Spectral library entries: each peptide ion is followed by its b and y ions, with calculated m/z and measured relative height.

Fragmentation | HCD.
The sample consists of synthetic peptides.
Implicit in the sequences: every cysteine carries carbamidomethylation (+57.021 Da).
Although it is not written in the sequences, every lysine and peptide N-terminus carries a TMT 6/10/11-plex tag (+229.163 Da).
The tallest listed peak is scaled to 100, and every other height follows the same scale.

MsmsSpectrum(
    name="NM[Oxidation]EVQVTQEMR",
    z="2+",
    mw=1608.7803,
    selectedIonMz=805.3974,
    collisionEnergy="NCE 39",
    peak_list={175.119: (67, "y1"), 306.159: (100, "y2"), 344.213: (56, "b1"), 435.202: (6, "y3"), 563.261: (11, "y4"), 620.291: (17, "b3"), 664.308: (28, "y5"), 719.360: (11, "b4"), 763.377: (17, "y6"), 847.418: (22, "b5"), 891.435: (22, "y7"), 946.487: (11, "b6"), 990.504: (39, "y8"), 1119.546: (17, "y9")}
)

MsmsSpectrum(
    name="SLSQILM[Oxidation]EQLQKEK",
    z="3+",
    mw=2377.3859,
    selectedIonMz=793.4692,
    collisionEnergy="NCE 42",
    peak_list={317.202: (59, "b1"), 376.276: (60, "y1"), 430.286: (38, "b2"), 431.792: (7, "y3^2"), 495.821: (10, "y4^2"), 505.318: (28, "y2"), 517.318: (38, "b3"), 552.363: (8, "y5^2"), 616.392: (11, "y6^2"), 645.377: (100, "b4"), 680.914: (8, "y7^2"), 758.461: (60, "b5"), 862.576: (13, "y3"), 871.545: (28, "b6"), 990.635: (7, "y4"), 1103.719: (6, "y5"), 1231.777: (3, "y6"), 1360.820: (2, "y7")}
)

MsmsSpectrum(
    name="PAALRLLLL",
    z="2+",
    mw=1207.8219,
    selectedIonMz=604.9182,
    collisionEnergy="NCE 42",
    peak_list={132.102: (12, "y1"), 245.186: (38, "y2"), 369.745: (83, "b5^2"), 398.260: (41, "b2"), 426.287: (28, "b6^2"), 469.297: (100, "b3"), 482.829: (50, "b7^2"), 539.371: (31, "b8^2"), 582.381: (45, "b4"), 627.455: (14, "y5"), 740.539: (17, "y6"), 811.576: (22, "y7"), 882.614: (26, "y8")}
)

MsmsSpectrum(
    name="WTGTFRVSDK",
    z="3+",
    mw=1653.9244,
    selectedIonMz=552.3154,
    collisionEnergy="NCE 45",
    peak_list={376.276: (100, "y1"), 416.250: (34, "b1"), 417.256: (10, "y5^2"), 489.772: (10, "b6^2"), 490.790: (3, "y6^2"), 491.303: (24, "y2"), 517.297: (20, "b2"), 569.825: (4, "y8^2"), 574.319: (39, "b3"), 578.335: (67, "y3"), 582.822: (3, "b8^2"), 620.348: (9, "y9^2"), 640.335: (13, "b9^2"), 675.366: (49, "b4"), 677.403: (36, "y4"), 822.435: (14, "b5"), 978.536: (2, "b6"), 1239.689: (2, "y9"), 1279.663: (3, "b9")}
)

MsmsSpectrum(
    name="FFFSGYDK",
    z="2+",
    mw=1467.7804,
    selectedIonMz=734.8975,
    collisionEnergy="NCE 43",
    peak_list={376.276: (100, "y1"), 377.239: (100, "b1"), 491.303: (22, "y2"), 524.307: (56, "b2"), 654.366: (9, "y3"), 671.375: (18, "b3"), 711.387: (15, "y4"), 758.407: (12, "b4"), 798.419: (20, "y5"), 815.429: (10, "b5"), 945.488: (9, "y6"), 978.492: (3, "b6"), 1092.556: (8, "y7"), 1093.519: (13, "b7")}
)

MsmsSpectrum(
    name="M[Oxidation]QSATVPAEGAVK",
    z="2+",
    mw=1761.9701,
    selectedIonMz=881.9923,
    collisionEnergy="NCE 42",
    peak_list={376.276: (94, "y1"), 377.206: (12, "b1"), 450.771: (2, "y7^2"), 475.344: (38, "y2"), 500.305: (15, "y8^2"), 505.264: (4, "b2"), 546.381: (13, "y3"), 592.296: (5, "b3"), 603.403: (43, "y4"), 663.333: (7, "b4"), 732.445: (16, "y5"), 764.381: (14, "b5"), 803.482: (9, "y6"), 863.449: (6, "b6"), 900.535: (100, "y7"), 999.604: (12, "y8"), 1100.651: (6, "y9"), 1171.688: (5, "y10"), 1258.720: (4, "y11"), 1386.779: (2, "y12")}
)

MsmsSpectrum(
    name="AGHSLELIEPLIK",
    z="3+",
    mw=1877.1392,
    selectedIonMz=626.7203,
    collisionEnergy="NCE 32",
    peak_list={248.147: (2, "b3^2"), 291.664: (9, "b4^2"), 348.206: (9, "b5^2"), 350.252: (18, "y4^2"), 376.276: (23, "y1"), 412.727: (100, "b6^2"), 469.269: (82, "b7^2"), 489.360: (22, "y2"), 495.288: (4, "b3"), 525.811: (11, "b8^2"), 582.320: (4, "b4"), 590.332: (12, "b9^2"), 602.444: (9, "y3"), 638.859: (2, "b10^2"), 695.404: (4, "b5"), 699.497: (65, "y4"), 824.446: (10, "b6"), 828.539: (16, "y5"), 937.530: (9, "b7"), 941.623: (5, "y6"), 1050.615: (5, "b8"), 1054.707: (1, "y7"), 1179.657: (7, "b9")}
)